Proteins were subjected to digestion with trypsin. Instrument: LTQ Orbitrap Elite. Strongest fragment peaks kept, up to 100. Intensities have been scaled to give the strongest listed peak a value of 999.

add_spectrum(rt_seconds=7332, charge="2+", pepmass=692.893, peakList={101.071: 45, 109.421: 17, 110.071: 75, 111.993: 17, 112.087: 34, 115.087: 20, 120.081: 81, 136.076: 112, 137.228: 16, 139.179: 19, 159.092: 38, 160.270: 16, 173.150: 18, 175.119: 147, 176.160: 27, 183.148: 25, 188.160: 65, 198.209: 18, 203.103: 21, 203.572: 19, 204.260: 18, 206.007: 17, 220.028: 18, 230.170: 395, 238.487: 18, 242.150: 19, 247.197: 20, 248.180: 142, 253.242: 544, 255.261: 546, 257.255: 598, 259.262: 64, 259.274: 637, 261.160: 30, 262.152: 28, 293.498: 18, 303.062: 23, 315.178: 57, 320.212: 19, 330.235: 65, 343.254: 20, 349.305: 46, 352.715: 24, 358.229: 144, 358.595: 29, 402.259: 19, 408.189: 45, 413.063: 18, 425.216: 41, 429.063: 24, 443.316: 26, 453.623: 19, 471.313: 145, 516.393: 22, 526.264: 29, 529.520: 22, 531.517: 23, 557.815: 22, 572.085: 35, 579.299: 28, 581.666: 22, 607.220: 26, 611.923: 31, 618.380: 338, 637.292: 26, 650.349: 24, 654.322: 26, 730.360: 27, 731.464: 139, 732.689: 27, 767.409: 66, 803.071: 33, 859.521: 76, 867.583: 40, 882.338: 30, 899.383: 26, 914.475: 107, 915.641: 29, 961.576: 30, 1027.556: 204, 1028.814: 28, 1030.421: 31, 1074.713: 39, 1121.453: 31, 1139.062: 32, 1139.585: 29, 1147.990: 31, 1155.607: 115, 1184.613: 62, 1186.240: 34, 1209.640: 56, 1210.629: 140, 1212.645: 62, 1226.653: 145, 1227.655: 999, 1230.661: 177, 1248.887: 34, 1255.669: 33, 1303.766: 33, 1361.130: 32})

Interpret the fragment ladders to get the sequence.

The precursor's neutral mass is 1383.771 Da, given m/z 692.893 and charge 2+.

y ions in order from the C-terminus, measured from water plus a proton (19.018):
y1 175.119: +156.101 = R
y2 262.152: +87.033 = S
y3 425.216: +163.064 = Y
y4 526.264: +101.048 = T
y5 654.322: +128.058 = Q
y6 767.409: +113.087 = L/I
y7 914.475: +147.066 = F
y8 1027.556: +113.081 = L/I
The last y ion falls 357.22 short of MH+, which corresponds to Q with the terminal +229.16

b series, N-terminal end first, starting from the mass of a proton (1.007):
b1 358.229: +357.222 = Q with the terminal +229.16
b2 471.313: +113.084 = L/I
b3 618.380: +147.067 = F
b4 731.464: +113.084 = L/I
b5 859.521: +128.057 = Q

The peptide that matches is [TMT6plex]-QLFLQTYSR, with a calculated mass of 1383.771 Da. Telling L from I takes more than these masses.

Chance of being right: 0.99
What each peak is:
- 175.119: y1
- 262.152: y2
- 425.216: y3
- 526.264: y4
- 654.322: y5
- 767.409: y6
- 914.475: y7
- 1027.556: y8
- 358.229: b1
- 471.313: b2
- 618.380: b3
- 731.464: b4
- 859.521: b5
- 408.189: y3-NH3
- 637.292: y5-NH3
- 330.235: a1
- 443.316: a2
- 101.071: Imm-Q
- 112.087: Imm-R-NH3
- 120.081: Imm-F
- 136.076: Imm-Y
- 230.170: tag ion